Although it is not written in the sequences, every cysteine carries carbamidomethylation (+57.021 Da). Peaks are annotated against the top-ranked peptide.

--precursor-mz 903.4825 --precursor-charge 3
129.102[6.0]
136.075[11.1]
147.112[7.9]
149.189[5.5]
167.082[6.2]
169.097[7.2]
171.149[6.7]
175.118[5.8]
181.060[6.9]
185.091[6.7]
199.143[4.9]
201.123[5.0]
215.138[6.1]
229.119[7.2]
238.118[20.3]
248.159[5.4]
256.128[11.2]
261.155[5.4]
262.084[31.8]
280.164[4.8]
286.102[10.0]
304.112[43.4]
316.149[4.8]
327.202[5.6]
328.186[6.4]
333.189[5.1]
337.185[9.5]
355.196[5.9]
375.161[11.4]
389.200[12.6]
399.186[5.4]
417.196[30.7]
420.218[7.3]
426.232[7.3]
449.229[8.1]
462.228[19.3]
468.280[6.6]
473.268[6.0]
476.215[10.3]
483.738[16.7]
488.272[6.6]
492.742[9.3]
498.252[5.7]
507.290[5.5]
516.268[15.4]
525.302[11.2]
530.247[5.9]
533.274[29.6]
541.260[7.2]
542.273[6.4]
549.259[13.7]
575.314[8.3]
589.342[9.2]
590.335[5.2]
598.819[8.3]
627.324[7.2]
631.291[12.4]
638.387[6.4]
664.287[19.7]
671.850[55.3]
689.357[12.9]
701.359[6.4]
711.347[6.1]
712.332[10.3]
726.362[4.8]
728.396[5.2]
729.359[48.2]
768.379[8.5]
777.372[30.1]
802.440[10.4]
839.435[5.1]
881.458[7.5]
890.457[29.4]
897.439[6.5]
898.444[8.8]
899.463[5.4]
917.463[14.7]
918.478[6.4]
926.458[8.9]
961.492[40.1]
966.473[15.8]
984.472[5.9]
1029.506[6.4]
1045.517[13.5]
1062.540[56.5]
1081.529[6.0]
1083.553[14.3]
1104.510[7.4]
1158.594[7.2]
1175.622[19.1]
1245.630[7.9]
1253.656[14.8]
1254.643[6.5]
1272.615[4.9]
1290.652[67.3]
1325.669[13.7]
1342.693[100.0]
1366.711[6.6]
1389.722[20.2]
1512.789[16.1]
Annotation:
147.112  y1 +K
261.155  y2 +N
462.228  y4 +SN
575.314  y5 +L
689.357  y6 +N
802.440  y7 +L
917.463  y8 +D
1045.517  y9 +Q
1158.594  y10 +L
1245.630  y11 +S
1342.693  y12 +P
671.850  y12++
728.396  y13++ +L
1512.789  y14 +G
262.084  b2 +NM[Oxidation]
476.215  b4 +IT
729.359  b7 +GPV
897.439  b9 +PA
984.472  b10 +S
1083.553  b11 +V
1253.656  b13 +LG
129.102  y1-H2O
899.463  y8-H2O
1325.669  y12-NH3
711.347  b7-H2O
712.332  b7-NH3
966.473  b10-H2O
701.359  a7
238.118  internal TGP-H2O
256.128  internal TGP
355.196  internal TGPV
426.232  internal PSLQ
468.280  internal PASVL
525.302  internal PASVLG
541.260  internal PSLQD
First choice: NM[Oxidation]ITGPVPASVLGLPSLQDLNLSNNK
Posterior probability: 0.99
Modifications: oxidation on M2
Molecular formula: C117H198N32O39S
Calculated monoisotopic mass: 2707.4215 Da
Mass error: +1.6 ppm
Share of listed intensity explained: 41%
Observed mass: 2707.426 Da
Residues whose order the peaks leave open: N1-M2, I3-T4, G5-V7, P8-A9, S23-N24

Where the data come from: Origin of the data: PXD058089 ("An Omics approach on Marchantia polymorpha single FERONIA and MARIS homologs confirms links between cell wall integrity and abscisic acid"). Taxonomy: Marchantia polymorpha. Recorded for this sample: run type: fraction series; material: thallus with rhizoids; pooled conditions: Tak-1, Tak-2, Mpfer-1, Mpmri-1; extract: strong cation exchange fractionation; fraction: SCX fraction 5. Cleaved with trypsin. Setup: Q Exactive Plus, HCD.